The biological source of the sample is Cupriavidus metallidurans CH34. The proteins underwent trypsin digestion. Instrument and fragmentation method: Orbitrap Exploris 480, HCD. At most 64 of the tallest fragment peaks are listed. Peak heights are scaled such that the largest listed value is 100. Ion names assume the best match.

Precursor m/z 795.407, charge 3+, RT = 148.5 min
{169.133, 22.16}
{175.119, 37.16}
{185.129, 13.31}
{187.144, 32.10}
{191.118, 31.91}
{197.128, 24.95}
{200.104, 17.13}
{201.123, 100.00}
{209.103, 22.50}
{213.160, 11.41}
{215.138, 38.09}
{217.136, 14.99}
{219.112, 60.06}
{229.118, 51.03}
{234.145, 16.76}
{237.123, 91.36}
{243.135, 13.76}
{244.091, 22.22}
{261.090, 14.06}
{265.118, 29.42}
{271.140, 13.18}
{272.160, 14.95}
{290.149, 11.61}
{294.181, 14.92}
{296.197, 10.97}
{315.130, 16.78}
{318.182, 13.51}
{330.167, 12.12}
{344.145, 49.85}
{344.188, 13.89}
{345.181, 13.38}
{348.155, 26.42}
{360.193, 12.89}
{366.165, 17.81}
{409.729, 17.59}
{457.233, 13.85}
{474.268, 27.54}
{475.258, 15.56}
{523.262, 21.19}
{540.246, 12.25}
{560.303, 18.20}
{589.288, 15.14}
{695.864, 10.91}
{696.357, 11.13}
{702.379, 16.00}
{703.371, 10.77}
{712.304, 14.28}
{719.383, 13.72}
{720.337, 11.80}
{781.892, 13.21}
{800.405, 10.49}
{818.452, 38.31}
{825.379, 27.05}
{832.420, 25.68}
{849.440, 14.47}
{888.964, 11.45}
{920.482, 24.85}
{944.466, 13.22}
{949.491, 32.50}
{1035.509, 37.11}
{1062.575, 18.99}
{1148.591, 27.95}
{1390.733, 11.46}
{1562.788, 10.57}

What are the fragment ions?
y(1) 175.119, a(2) 237.123, b(2) 265.118, int LTG 272.160, y(2) 290.149, b(3)-H2O 348.155, b(3) 366.165, y(4)-NH3 457.233, y(4) 474.268, y(5) 589.288, y(13) 2+ 695.864, y(6) 702.379, b(6)-H2O 703.371, y(15) 2+ 781.892, y(16) 2+ 832.420, y(7) 849.440, y(17) 2+ 888.964, y(8) 920.482, y(18)-H2O 2+ 944.466, y(9) 1035.509, y(10) 1148.591, y(13) 1390.733, y(15) 1562.788

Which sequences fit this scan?
#1 TYTIELTGN[Deamidated]GGKLDAFLDAIDR | strong, 95%

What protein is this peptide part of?
Acetolactate synthase small subunit (ilvH, Q1LPX8), residues 119 to 140.

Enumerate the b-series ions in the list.
b2 and b3.

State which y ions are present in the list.
y1, y2, y4, y5, y6, y7, y8, y9, y10, y13, y15, y16 and y17.

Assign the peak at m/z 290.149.
Ion: y(2). m/z: 290.149. Corresponds to the last 2 residues (DR), charge 1+.